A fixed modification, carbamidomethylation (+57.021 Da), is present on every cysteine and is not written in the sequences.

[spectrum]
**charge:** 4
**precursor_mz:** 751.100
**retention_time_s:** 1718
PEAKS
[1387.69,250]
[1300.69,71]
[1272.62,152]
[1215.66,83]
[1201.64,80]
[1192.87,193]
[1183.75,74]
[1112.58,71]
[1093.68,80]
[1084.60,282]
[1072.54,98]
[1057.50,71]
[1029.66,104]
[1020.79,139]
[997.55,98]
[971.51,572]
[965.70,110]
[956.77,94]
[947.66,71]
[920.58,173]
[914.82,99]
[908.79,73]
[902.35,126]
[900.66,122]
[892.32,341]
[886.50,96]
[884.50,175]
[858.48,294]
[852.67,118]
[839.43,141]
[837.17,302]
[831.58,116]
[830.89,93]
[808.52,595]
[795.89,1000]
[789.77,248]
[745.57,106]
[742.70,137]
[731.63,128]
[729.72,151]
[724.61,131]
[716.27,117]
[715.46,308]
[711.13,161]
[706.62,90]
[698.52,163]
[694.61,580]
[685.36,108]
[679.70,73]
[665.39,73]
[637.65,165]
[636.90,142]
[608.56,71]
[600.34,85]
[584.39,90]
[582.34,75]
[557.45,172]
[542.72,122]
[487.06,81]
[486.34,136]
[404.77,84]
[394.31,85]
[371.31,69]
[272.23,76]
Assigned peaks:
272.23  y2
371.31  y3
404.77  y8(2+)
486.34  y9(2+)
557.45  y5
600.34  b7-H2O
608.56  y11(2+)
636.90  y12(2+)
665.39  b13(2+)
694.61  y6 or y13(2+)
715.46  b8
716.27  b8 13C
729.72  y20(3+)
808.52  y8 or y15(2+)
837.17  y16(2+)
839.43  y23(3+)
858.48  y24(3+)
965.70  y18(2+)
971.51  y9
1029.66  y19(2+)
1072.54  b11
1084.60  y10
1093.68  y20(2+)
1192.87  y22(2+)
1201.64  b12
1215.66  y11
1272.62  y12
1387.69  y13
Top candidate: SGPSTGMPTKQEQGDLN[Deamidated]GMLYGGHGEVPR, 0.95
Mods: deamidation on N17; Intensity explained: 51%

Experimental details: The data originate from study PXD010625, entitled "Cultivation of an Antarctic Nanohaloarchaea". The study cultivates the Antarctic nanohaloarchaeon Candidatus Nanohaloarchaeum antarcticus and shows it depends on the haloarchaeal host Halorubrum lacusprofundi. Proteomics of an enrichment co-culture rich in the nanohaloarchaeon assessed its metabolic pathways and the very large SPEARE protein. Protein from one culture was separated by gel electrophoresis into molecular-weight slices, and each slice was analysed. Sample conditions: run type: fraction series; organism: Candidatus Nanohaloarchaeum antarcticus with Halorubrum lacusprofundi (enrichment co-culture); material: cells (whole cell protein extract); extract: SDS-PAGE gel slice, in-gel trypsin digest; fraction: gel slice 52-95 kDa. Enzymatic digestion was performed using trypsin. Spectrometer: Orbitrap Fusion Lumos. Fragments were measured at unit resolution, so match them within 0.5 m/z.